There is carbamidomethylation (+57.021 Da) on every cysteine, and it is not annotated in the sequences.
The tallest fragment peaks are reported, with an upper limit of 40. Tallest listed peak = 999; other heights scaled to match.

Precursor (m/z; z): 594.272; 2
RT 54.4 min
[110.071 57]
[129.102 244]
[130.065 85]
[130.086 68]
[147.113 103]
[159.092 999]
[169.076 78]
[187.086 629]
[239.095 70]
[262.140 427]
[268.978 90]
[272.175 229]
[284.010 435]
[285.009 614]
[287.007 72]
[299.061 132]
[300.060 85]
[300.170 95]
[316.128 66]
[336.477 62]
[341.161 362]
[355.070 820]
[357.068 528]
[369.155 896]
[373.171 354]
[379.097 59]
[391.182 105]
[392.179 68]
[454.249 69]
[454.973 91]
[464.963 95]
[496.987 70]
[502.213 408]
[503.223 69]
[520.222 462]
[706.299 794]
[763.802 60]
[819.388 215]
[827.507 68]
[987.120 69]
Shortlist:
  (-17.03)-QAWLWEEDK (secure, 99%)
PTMs: cyclisation to pyroglutamate on the N-terminus
Elemental formula: C56H74N12O17
Bond coverage: 6 of 8
Protein: Telomeric repeat-binding factor 1 (TERF1, P54274)
Taxon: Homo sapiens
Precursor neutral mass: 1186.529 Da
Residues whose order the peaks leave open: Q1-W3
Fragment matches: 129.102 (y1-H2O) | 130.086 (y1-NH3) | 147.113 (y1) | 159.092 (imm W) | 262.140 (y2) | 272.175 (int WL-CO) | 300.170 (int WL) | 316.128 (int WE) | 341.161 (a3) | 369.155 (b3) | 373.171 (y3-H2O) | 391.182 (y3) | 502.213 (y4-H2O) | 520.222 (y4) | 706.299 (y5) | 819.388 (y6)

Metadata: Derived from Homo sapiens. Protease used: trypsin. Fragmentation was done with HCD.